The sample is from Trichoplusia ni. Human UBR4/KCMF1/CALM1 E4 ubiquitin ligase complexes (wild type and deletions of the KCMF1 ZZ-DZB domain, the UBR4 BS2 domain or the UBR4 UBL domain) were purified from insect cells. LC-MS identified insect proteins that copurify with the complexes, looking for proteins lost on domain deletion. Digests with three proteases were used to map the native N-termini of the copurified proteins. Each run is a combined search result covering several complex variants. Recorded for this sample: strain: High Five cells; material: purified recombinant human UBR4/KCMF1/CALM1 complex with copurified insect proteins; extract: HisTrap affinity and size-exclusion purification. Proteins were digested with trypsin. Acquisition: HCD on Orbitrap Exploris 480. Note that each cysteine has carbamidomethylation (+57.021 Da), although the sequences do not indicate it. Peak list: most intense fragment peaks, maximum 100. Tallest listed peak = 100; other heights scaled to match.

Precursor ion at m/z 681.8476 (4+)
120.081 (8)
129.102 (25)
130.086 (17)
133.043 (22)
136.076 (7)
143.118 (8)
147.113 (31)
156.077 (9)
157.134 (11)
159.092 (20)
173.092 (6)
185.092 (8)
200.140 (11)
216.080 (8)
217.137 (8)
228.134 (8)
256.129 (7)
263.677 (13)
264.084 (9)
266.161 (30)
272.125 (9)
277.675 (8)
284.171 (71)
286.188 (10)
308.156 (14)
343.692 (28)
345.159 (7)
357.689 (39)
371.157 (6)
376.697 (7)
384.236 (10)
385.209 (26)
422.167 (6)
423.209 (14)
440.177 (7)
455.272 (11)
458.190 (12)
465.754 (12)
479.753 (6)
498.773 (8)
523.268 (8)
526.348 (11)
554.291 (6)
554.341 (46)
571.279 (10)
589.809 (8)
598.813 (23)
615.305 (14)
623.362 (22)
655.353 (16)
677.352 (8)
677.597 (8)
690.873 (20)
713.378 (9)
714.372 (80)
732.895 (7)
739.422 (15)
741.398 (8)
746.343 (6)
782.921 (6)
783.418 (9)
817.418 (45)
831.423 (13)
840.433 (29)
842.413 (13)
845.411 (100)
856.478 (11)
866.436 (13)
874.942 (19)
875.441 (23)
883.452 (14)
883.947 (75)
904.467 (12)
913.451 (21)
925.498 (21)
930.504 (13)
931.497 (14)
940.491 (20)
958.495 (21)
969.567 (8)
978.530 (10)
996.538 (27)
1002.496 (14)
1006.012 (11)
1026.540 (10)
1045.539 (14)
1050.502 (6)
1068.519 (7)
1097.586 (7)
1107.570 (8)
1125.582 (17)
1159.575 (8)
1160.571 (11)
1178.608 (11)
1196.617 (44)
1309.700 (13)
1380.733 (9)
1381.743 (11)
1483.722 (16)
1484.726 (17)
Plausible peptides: no peptide assigned